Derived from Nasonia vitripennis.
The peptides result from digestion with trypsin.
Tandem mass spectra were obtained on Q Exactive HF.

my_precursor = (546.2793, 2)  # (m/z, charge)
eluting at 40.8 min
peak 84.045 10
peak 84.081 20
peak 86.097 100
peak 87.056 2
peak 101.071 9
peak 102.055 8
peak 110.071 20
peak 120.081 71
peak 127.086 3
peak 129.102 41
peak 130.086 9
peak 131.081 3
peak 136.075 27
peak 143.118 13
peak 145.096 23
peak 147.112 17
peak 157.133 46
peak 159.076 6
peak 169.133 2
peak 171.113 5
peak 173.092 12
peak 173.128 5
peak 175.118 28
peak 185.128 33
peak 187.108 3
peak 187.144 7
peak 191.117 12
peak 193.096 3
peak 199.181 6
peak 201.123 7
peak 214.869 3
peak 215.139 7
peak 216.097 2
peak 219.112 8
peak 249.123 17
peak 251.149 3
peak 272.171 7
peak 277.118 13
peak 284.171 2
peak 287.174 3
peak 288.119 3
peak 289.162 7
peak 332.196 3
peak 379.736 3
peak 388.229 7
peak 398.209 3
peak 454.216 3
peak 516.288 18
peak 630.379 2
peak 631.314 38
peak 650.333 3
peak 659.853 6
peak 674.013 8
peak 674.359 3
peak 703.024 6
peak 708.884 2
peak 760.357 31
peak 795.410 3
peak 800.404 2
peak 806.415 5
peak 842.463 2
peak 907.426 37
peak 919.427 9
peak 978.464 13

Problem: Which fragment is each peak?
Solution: {"175.118": "y1", "289.162": "y2", "388.229": "y3", "516.288": "y4", "631.314": "y5", "760.357": "y6", "907.426": "y7", "454.216": "y7²⁺", "978.464": "y8", "185.128": "b2", "332.196": "b3", "157.133": "a2", "191.117": "internal-AF-CO", "219.112": "internal-AF", "249.123": "internal-FE-CO", "277.118": "internal-FE", "84.045": "imm. E-H2O", "86.097": "imm. L/I", "87.056": "imm. N", "101.071": "imm. Q", "102.055": "imm. E", "120.081": "imm. F"}

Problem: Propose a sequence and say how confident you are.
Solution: LAFEDQVNR
P(correct): 99%
Alternatives: none

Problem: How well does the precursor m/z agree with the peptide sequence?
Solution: Computed m/z 546.2776, giving +3.0 ppm error.